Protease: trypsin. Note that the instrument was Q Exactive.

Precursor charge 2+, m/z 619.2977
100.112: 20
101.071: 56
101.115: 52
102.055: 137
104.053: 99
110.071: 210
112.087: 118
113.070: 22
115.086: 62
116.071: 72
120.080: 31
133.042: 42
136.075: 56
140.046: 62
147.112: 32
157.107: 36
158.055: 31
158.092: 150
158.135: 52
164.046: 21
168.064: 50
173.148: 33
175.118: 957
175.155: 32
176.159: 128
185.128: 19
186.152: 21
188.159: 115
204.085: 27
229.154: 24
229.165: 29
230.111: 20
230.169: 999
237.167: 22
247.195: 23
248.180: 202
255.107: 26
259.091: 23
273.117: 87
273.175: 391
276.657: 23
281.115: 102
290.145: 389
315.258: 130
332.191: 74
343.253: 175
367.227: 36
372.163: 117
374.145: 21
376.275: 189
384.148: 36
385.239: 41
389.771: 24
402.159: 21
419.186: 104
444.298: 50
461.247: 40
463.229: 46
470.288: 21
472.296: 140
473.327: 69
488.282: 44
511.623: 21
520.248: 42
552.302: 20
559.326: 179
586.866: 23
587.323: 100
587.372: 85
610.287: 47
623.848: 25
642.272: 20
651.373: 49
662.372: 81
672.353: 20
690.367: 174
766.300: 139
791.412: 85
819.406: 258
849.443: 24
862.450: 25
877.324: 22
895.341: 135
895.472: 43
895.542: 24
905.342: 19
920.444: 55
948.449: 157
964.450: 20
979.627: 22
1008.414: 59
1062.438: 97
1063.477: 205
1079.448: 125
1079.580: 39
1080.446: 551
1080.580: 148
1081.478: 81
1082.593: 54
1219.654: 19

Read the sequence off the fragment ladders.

From precursor m/z 619.2977 and charge 2+, the neutral mass comes to 1236.581 Da.

y series, read from the C-terminus, beginning at water plus a proton (19.018):
y1 175.118: +156.100 = R
y2 290.145: +115.027 = D
y3 419.186: +129.041 = E
y 766.300: +347.114 = residues not identified by this step
y 895.341: +129.041 = E
Intact peptide (MH+) less the final y ion: 342.25 = L/I with the terminal +229.16

b-ion ladder, read starting at the N-terminus, from a single proton (1.007):
b1 343.253: +342.246 = L/I with the terminal +229.16
b2 472.296: +129.043 = E
b3 559.326: +87.030 = S
b4 690.367: +131.041 = M
b5 819.406: +129.039 = E
b6 948.449: +129.043 = E
b7 1063.477: +115.028 = D
Beyond the last b ion, up to the whole peptide (MH+, less water): 156.10 = R

Matched to [+229.1629]-LESMEEDR, 1236.586 Da calc. The masses do not tell L from I, so that choice is not read from the ladders.

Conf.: 99%
Assignments:
102.055	E immonium
104.053	M immonium
112.087	R-17 immonium
157.107	y1-18
158.092	y1-17
175.118	y1
230.169	cleaved tag
273.117	y2-17
290.145	y2
315.258	a1
343.253	b1
402.159	y3-17
419.186	y3
444.298	a2
472.296	b2
559.326	b3
610.287	precursor-18(2+)
662.372	a4
672.353	b4-18
690.367	b4
766.300	y6
791.412	a5
819.406	b5
877.324	y7-18
895.341	y7
948.449	b6
1063.477	b7